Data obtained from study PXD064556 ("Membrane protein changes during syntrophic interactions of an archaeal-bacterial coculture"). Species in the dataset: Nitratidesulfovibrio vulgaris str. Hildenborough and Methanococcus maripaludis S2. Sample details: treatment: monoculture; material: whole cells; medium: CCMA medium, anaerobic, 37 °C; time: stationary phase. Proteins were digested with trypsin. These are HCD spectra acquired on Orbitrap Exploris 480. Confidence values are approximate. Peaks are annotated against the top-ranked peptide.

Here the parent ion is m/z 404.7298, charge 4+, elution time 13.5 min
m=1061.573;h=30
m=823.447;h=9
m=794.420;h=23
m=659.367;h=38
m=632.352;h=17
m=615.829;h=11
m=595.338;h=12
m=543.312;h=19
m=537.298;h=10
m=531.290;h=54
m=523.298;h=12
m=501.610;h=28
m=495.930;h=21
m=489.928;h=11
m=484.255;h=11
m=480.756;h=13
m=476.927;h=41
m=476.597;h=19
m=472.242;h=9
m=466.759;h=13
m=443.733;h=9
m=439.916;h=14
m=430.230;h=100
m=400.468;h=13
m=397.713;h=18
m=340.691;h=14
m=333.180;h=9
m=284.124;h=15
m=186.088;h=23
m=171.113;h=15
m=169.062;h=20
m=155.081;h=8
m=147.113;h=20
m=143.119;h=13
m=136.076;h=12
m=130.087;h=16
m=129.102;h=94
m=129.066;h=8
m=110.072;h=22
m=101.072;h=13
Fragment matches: y1 +K at 147.113 | y3 +GE at 333.180 | y4 +P at 430.230 | y5 +L at 543.312 | y6^2+ +H at 340.691 | y8 +GG at 794.420 | y8^2+ at 397.713 | y11 +PGI at 1061.573 | y11^2+ at 531.290 | y12^2+ +K at 595.338 | y14^2+ +GA at 659.367 | y14^3+ at 439.916 | y16^3+ +GQ at 501.610 | b2 +IG at 171.113 | b12^2+ at 537.298 | y1-H2O at 129.102 | y1-NH3 at 130.087 | a2 at 143.119 | precursor-NH3^4+ at 400.468 | int(GA) at 129.066 | int(PG) at 155.081 | int(GQ) at 186.088 | int(PGE) at 284.124 | immonium Q at 101.072 | immonium H at 110.072
Best candidate: IGQGAKPGIGGHLPGEK (prob. 99%)
Modified residues: none
Chemical formula: C71H118N22O21
Mass error: +3.6 ppm
Share of listed intensity explained: 73%
Bonds covered: 11 of 16
Residues the ladder does not order: G4-A5, P7-I9, G15-E16